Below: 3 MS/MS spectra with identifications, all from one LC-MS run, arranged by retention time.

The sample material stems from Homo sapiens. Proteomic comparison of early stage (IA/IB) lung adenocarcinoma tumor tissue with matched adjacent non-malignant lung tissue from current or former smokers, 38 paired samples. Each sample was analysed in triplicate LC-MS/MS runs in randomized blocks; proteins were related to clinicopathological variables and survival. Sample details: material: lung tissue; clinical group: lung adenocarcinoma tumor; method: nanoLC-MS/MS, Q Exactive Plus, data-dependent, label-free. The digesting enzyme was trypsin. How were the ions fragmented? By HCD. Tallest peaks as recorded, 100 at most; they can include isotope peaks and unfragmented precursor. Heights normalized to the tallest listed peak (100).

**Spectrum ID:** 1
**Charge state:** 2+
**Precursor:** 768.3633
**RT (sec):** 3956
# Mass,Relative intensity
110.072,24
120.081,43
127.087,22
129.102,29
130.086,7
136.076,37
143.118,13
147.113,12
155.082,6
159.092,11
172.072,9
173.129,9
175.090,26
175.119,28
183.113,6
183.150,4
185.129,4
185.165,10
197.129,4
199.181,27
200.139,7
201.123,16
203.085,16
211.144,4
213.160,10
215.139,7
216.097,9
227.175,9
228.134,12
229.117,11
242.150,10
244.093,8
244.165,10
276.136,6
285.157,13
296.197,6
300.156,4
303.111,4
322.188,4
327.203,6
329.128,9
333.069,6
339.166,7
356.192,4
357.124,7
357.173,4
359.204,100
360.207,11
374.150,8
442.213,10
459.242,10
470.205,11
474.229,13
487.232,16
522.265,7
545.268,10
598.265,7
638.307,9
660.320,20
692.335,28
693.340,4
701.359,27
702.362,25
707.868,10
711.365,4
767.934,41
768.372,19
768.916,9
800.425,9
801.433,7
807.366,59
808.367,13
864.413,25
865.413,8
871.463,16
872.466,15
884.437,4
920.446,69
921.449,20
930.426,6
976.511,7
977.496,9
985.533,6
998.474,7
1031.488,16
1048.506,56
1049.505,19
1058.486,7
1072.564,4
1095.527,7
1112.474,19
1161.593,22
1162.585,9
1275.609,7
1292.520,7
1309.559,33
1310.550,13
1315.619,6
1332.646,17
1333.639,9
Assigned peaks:
175.119 y1 +R
359.204 y3 +PS
474.229 y4 +D
545.268 y5 +A
692.335 y6 +F
807.366 y7 +D
920.446 y8 +I
1048.506 y9 +Q
1161.593 y10 +L
1332.646 y12 +GN
203.085 b2 +AM
374.150 b4 +GN
487.232 b5 +L
1031.488 y9-NH3
1315.619 y12-NH3
357.124 b4-NH3
470.205 b5-NH3
598.265 b6-NH3
175.090 a2
459.242 a5
172.072 GN internal
200.139 NL-CO internal
201.123 ID-CO internal
228.134 NL internal
229.117 ID internal
242.150 LQ internal
285.157 GNL internal
303.111 MGN internal
356.192 NLQ internal
120.081 imm(F)
360.207 y3 13C
693.340 y6 13C
808.367 y7 13C
921.449 y8 13C
1049.505 y9 13C
1333.639 y12 13C
Peptide call: AMGNLQIDFADPSR via the M+1 peak (prob. 0.90)
PTMs: none | Organism: Homo sapiens | Order not shown by the fragments: A1-M2, G3-N4, P12-S13

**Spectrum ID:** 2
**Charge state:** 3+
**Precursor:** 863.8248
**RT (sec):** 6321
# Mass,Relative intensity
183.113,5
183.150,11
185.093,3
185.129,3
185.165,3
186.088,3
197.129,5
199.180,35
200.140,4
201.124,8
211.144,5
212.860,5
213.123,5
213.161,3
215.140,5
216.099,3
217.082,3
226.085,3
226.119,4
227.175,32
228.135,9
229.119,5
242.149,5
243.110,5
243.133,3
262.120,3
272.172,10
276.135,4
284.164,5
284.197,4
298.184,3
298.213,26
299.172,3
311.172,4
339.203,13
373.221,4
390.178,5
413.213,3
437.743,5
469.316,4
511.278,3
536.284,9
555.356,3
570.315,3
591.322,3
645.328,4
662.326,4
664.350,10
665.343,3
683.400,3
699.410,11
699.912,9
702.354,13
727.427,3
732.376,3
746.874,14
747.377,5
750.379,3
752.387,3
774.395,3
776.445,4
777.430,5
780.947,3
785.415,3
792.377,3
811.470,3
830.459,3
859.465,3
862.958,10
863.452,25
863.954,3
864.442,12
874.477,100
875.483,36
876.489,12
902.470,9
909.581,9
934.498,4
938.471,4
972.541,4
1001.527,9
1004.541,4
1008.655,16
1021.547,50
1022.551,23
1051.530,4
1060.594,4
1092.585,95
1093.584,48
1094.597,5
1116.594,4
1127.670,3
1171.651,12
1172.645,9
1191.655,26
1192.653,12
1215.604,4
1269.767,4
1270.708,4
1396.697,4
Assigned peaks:
272.172 y2 +PR
373.221 y3 +T
536.284 y4 +Y
664.350 y5 +Q
777.430 y6 +L
874.477 y7 +P
437.743 y7²⁺
1021.547 y8 +F
511.278 y8²⁺
1092.585 y9 +A
1191.655 y10 +V
227.175 b2 +IL
298.213 b3 +A
909.581 b9
1008.655 b10 +V
1269.767 b12 +FN
699.410 b13²⁺ +Q
199.180 a2
183.150 PL-CO internal
185.129 LA internal
200.140 QV-CO internal
211.144 PL internal
215.140 LE-CO internal
228.135 QV internal
242.149 LQ internal
243.110 NQ internal
243.133 LE internal
262.120 FN internal
299.172 QVA internal
339.203 PLQ internal
390.178 FNQ internal
413.213 NQVA internal
699.912 b13²⁺ 13C
875.483 y7 13C
876.489 y7 13C2
1022.551 y8 13C
1093.584 y9 13C
1094.597 y9 13C2
1192.653 y10 13C
Peptide call: ILALEKLGAVFNQVAFPLQYTPR via the M+1 peak (prob. 0.90)
PTMs: none | Organism: Homo sapiens | Order not shown by the fragments: L4-A9, F11-N12, P22-R23

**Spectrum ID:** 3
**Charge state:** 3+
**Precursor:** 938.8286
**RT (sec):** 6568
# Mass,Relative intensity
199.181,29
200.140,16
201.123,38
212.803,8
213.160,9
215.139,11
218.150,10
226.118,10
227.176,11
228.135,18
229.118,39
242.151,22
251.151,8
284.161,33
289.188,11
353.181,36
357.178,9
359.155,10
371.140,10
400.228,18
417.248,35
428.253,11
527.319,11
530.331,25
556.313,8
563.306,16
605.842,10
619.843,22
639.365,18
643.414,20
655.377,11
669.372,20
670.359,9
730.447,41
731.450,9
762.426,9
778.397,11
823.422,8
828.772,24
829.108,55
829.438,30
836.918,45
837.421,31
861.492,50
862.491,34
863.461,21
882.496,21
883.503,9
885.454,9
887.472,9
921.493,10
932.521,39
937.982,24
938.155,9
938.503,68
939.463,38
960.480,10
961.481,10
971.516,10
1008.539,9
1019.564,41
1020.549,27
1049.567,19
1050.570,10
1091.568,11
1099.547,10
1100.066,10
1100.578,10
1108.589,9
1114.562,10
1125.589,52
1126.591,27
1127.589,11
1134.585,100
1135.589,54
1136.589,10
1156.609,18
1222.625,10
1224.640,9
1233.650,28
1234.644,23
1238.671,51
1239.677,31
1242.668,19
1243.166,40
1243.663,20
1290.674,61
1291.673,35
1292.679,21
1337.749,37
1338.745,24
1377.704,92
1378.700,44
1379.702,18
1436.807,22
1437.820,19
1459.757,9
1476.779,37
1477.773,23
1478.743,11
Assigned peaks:
218.150 y2 +AK
289.188 y3 +A
417.248 y4 +Q
530.331 y5 +I
643.414 y6 +L
730.447 y7 +S
861.492 y8 +M
932.521 y9 +A
1019.564 y10 +S
1134.585 y11 +D
1233.650 y12 +V
1290.674 y13 +G
1377.704 y14 +S
1476.779 y15 +V
428.253 b4
527.319 b5 +V
655.377 b6 +Q
882.496 b8 +NL
1125.589 b11 +GGE
563.306 b11²⁺
1238.671 b12 +L
619.843 b12²⁺
1337.749 b13 +V
669.372 b13²⁺
1436.807 b14 +V
762.426 b15²⁺ +S
200.140 y2-H2O
201.123 y2-NH3
1459.757 y15-NH3
938.503 precursor³⁺
199.181 LI-CO internal
213.160 LV internal
227.176 LI internal
228.135 VQ internal
229.118 EV internal
242.151 IQ internal
357.178 EVQ internal
359.155 SGVD internal
731.450 y7 13C
862.491 y8 13C
883.503 b8 13C
1126.591 b11 13C
1127.589 b11 13C2
1135.589 y11 13C
1136.589 y11 13C2
1234.644 y12 13C
1239.677 b12 13C
1291.673 y13 13C
1292.679 y13 13C2
1338.745 b13 13C
1378.700 y14 13C
1379.702 y14 13C2
1437.820 b14 13C
1477.773 y15 13C
Peptide call: VKAEVQNLGGELVVSGVDSAMSLIQAAK via the M+1 peak (prob. 0.90)
PTMs: none | Organism: Homo sapiens | Order not shown by the fragments: V1-E4, N7-L8, G9-E11, A27-K28